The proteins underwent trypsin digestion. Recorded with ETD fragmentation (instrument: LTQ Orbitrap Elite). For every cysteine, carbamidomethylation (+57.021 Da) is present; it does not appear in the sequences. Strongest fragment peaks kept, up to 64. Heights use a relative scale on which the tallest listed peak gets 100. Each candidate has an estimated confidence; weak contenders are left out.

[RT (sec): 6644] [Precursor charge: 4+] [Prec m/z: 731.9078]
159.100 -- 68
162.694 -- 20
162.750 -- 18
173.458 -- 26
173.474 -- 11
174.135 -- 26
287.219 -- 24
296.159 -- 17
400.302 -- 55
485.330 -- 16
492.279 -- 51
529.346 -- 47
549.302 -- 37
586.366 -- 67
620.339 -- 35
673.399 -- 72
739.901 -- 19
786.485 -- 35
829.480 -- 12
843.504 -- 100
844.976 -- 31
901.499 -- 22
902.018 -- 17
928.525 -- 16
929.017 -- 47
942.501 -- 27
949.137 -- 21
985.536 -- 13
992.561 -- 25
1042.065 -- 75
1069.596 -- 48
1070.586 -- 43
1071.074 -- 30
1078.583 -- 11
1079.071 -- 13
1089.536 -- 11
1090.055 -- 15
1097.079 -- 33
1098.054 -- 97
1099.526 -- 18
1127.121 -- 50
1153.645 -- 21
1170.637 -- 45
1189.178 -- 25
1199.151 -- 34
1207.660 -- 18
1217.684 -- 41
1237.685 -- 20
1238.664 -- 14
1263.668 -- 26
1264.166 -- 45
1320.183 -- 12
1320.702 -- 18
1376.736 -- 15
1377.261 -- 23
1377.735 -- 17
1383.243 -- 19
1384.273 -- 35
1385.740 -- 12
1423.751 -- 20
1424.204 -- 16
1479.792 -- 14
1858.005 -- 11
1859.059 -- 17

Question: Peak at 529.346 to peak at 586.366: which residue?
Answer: Here the gap is 57.020, a match for glycine (G) with its residue mass of 57.021.

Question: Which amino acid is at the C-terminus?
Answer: R (arginine).

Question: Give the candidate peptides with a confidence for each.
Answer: RLLEGSLGEPAPLPLPTPQQPPAGVPHR (0.99)

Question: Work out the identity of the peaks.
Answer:
- c8, 843.504
- z20^2, 1042.065
- c6, 673.399
- z1, 159.100
- c5, 586.366
- c3, 400.302
- z4, 492.279
- z22^2, 1127.121
- c10, 1069.596
- c4, 529.346
- z18^2, 929.017
- z25^2 iso1, 1264.166
- z23^2, 1170.637
- z21^2, 1070.586
- c24^2, 1217.684
- z5, 549.302
- c7, 786.485
- z6, 620.339
- c27^2, 1384.273
- z24^2, 1199.151
- z16^2, 844.976
- z9, 942.501
- c1, 174.135
- z25^2, 1263.668
- c19^2, 992.561
- c23^2, 1189.178
- c2, 287.219
- c22^2, 1153.645
- c12, 1237.685
- z14^2, 739.901
- z2, 296.159
- c18^2, 928.525
- z27^2, 1376.736
- c16^2, 829.480

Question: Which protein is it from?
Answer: Protein bassoon (Bsn, O88737), residues 518 to 545.

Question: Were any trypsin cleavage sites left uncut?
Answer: 1, C-terminal to R1.

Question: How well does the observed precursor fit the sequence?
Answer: Calculated m/z 731.9081 implies an error of -0.4 ppm.

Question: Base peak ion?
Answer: The peak at m/z 843.504 comes from c8, that is, the first 8 residues (RLLEGSLG), charge 1+.